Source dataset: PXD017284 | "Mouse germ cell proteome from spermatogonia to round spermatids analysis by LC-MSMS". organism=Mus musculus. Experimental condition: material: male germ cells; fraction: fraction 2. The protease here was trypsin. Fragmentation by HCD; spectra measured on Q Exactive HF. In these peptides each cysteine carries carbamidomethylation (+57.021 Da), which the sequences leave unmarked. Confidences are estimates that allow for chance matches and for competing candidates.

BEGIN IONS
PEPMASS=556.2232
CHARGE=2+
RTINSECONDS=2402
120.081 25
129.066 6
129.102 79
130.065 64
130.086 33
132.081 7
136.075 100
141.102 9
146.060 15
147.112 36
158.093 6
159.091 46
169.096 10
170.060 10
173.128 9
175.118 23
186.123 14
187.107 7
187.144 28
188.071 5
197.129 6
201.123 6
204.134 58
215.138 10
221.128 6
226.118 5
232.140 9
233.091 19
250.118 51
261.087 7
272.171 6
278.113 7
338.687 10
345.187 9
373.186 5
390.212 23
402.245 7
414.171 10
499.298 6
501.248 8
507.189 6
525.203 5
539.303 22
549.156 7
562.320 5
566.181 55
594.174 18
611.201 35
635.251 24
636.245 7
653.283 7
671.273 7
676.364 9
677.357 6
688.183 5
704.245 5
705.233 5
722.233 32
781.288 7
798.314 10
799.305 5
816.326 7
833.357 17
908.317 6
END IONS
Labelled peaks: 147.11 = y1 +K, 204.13 = y2 +G, 390.21 = y3 +W, 671.27 = y5 +E[Cation:Al]Q, 278.11 = b2 +NY, 594.17 = b4 +YE[Cation:Al], 722.23 = b5 +Q, 908.32 = b6 +W, 129.10 = y1-H2O, 130.09 = y1-NH3, 186.12 = y2-H2O, 187.11 = y2-NH3, 373.19 = y3-NH3, 501.25 = y4-NH3, 816.33 = y6-H2O, 261.09 = b2-NH3, 250.12 = a2, 566.18 = a4, 136.08 = imm. Y, 159.09 = imm. W
Ranked matches:
#1 NYYEQWGK + an aluminium ion in place of three protons (+23.958 Da) (site open) (90%)
From protein: Heterogeneous nuclear ribonucleoproteins A2/B1 (Hnrnpa2b1, O88569); Protein's organism: Mus musculus